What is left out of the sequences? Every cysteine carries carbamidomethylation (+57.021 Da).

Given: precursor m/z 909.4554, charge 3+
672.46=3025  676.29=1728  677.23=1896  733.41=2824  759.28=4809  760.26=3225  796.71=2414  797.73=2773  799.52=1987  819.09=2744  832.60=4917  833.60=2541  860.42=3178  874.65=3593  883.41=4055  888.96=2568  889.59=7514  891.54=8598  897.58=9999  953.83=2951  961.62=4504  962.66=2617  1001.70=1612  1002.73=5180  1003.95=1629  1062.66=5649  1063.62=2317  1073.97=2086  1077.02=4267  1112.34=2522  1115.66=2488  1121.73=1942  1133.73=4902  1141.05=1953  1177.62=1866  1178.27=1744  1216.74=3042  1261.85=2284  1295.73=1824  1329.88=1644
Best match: SK(+8)GGNYVTFGEFGLQATTTSWITSR(+10)
Confidence: 90%
Close rivals: none
PTMs: a heavy SILAC label on K2 and a heavy SILAC label on R25
Precursor error: -0.8 ppm
Bonds covered: 9 of 24
Source protein: Large ribosomal subunit protein uL16 (rplP, A6QJ85)
Position in protein: 21-45
Order taken from the database: S1-F12, T19-S20, W21-I22, T23-R25
Peak assignments:
672.46=3025(y5)  676.29=1728(?)  677.23=1896(b13++)  733.41=2824(b14++)  759.28=4809(?)  760.26=3225(?)  796.71=2414(?)  797.73=2773(b15++)  799.52=1987(?)  819.09=2744(?)  832.60=4917(?)  833.60=2541(?)  860.42=3178(y7)  874.65=3593(?)  883.41=4055(b17++ or y16++)  888.96=2568(?)  889.59=7514(?)  891.54=8598(?)  897.58=9999(?)  953.83=2951(?)  961.62=4504(y8)  962.66=2617(?)  1001.70=1612(?)  1002.73=5180(?)  1003.95=1629(?)  1062.66=5649(y9)  1063.62=2317(y9 M+1)  1073.97=2086(?)  1077.02=4267(?)  1112.34=2522(b21-H2O++)  1115.66=2488(y10-H2O)  1121.73=1942(?)  1133.73=4902(y10)  1141.05=1953(?)  1177.62=1866(b22++)  1178.27=1744(?)  1216.74=3042(?)  1261.85=2284(y11)  1295.73=1824(b12)  1329.88=1644(?)

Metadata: The biological source of the sample is Staphylococcus aureus subsp. aureus str. Newman. Experimental condition: strain: Newman; material: cells; medium: chemically defined medium without methionine; treatment: methionine addition after methionine deprivation; dose: 10 mM methionine. Protein digestion was performed with trypsin. Low-resolution MS/MS; allow 0.5 m/z on fragment masses.